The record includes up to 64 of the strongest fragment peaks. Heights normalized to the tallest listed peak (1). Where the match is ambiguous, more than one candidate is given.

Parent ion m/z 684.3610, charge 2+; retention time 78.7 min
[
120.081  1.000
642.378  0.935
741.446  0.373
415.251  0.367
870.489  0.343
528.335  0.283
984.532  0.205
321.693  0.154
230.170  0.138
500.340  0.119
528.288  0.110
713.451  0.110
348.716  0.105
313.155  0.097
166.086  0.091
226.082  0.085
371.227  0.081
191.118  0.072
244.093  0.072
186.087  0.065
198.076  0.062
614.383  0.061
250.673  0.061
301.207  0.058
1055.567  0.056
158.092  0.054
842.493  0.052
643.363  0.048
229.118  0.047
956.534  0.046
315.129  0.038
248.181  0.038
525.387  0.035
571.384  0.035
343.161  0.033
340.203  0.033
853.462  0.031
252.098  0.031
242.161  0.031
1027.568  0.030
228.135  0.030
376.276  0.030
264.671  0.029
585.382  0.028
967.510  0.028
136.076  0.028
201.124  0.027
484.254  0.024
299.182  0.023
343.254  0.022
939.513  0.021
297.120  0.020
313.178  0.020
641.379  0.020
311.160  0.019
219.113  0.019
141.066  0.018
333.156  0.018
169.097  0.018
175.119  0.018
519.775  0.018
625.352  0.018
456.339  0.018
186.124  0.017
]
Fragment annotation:
166.086 y1
313.155 y2
301.207 b1
415.251 b2
528.335 b3
642.378 b4
741.446 b5
870.489 b6
984.532 b7
1055.567 b8
625.352 b4-17
853.462 b6-17
967.510 b7-17
500.340 a3
614.383 a4
713.451 a5
842.493 a6
956.534 a7
1027.568 a8
158.092 int. NA-28
186.087 int. NA
191.118 int. AF-28
201.124 int. VE-28
219.113 int. AF
226.082 int. EN-18
228.135 int. NI
229.118 int. VE
244.093 int. EN
297.120 int. ENA-18
315.129 int. ENA
333.156 int. NAF
343.161 int. NVE
120.081 Imm-F
230.170 cleaved tag
Likeliest peptide: (tmt)-ANINVENAFF
Estimated probability: 99%
Other possibilities: none found
Modified residues: a TMT 6/10/11-plex tag on the N-terminus
Monoisotopic mass: 1366.7084 Da
Precursor error: -0.7 ppm
Bond coverage: 9 of 9
From protein: Ras-related protein Rab-8A (RAB8A, P61006)
Residues: 154-163
Order taken from the database: none

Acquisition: The biological material was derived from Homo sapiens. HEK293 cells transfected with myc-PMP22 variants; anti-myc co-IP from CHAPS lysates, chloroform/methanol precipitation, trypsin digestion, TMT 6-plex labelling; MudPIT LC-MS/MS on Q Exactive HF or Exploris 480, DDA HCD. Sample details: strain: HEK293; material: cell lysate; treatment: anti-myc co-immunoprecipitation (PMP22 bait); extract: anti-myc immunoprecipitate; method: TMT 6-plex, MudPIT LC-MS/MS. The enzyme used for digestion was trypsin. Dissociation method: HCD.